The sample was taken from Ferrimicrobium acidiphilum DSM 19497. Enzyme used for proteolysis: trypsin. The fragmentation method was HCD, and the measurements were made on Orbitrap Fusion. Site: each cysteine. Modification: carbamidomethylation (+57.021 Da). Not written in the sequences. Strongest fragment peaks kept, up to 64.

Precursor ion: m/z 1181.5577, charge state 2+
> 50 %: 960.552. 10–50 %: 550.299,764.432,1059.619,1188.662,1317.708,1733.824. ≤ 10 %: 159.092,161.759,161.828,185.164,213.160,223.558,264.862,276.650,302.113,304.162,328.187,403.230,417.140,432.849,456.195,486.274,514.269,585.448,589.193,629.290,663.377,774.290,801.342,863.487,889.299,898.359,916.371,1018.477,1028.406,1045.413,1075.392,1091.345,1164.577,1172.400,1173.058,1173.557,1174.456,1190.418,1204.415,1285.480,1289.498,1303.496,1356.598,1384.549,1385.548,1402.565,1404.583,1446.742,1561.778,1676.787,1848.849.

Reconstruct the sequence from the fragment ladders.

The uncharged mass of the precursor at m/z 1181.5577 (2+) is 2361.101 Da.

Series: y; read from: C-terminus; start: water plus a proton (19.018):
y2 304.162: +285.144 = possibly E + R, or V + W
y3 403.230: +99.068 = V
y4 550.299: +147.069 = F
y5 663.377: +113.078 = L/I
y6 764.432: +101.055 = T
y8 960.552: +196.120 = possibly P + V
y9 1059.619: +99.067 = V
y10 1188.662: +129.043 = E
y11 1317.708: +129.046 = E
y12 1446.742: +129.034 = E
y13 1561.778: +115.036 = D
y15 1733.824: +172.046 = possibly D + G
y16 1848.849: +115.025 = D
MH+ exceeds the last y ion by 513.26, corresponding to residues not identified by this step

The b series goes from the N-terminus, and its starting value is a proton (1.007):
b2 213.160: +212.153 = possibly L/I + V
b3 328.187: +115.027 = D
b4 514.269: +186.082 = W
b5 629.290: +115.021 = D
b7 801.342: +172.052 = possibly D + G
b8 916.371: +115.029 = D
b9 1045.413: +129.042 = E
b10 1174.456: +129.043 = E
b11 1303.496: +129.040 = E
b12 1402.565: +99.069 = V

Result: {212.153}DWD{172.052}DEEEV{196.120}TLFV{285.144}, incomplete where a mass is shown. L is written for L/I.

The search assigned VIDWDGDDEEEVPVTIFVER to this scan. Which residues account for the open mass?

- VI: calculated 212.152, observed 212.153
- GD: calculated 172.048, observed 172.052
- PV: calculated 196.121, observed 196.120
- ER: calculated 285.144, observed 285.144
Calculated mass 2361.101 Da; observed 2361.101 Da.

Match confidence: confident
Assignments: 304.16 [y2+ +ER] | 403.23 [y3+ +V] | 550.30 [y4+ +F] | 663.38 [y5+ +I] | 764.43 [y6+ +T] | 960.55 [y8+ +PV] | 1059.62 [y9+ +V] | 1188.66 [y10+ +E] | 1317.71 [y11+ +E] | 1446.74 [y12+ +E] | 1561.78 [y13+ +D] | 1733.82 [y15+ +GD] | 1848.85 [y16+ +D] | 213.16 [b2+ +VI] | 328.19 [b3+ +D] | 514.27 [b4+ +W] | 629.29 [b5+ +D] | 801.34 [b7+ +GD] | 916.37 [b8+ +D] | 1045.41 [b9+ +E] | 1174.46 [b10+ +E] | 1303.50 [b11+ +E] | 1402.57 [b12+ +V] | 898.36 [b8-H2O+] | 1285.48 [b11-H2O+] | 1384.55 [b12-H2O+] | 185.16 [a2+] | 486.27 [a4+] | 302.11 [DW internal] | 417.14 [DWD internal] | 159.09 [imm. W] | 1385.55 [b12-H2O+ isotope]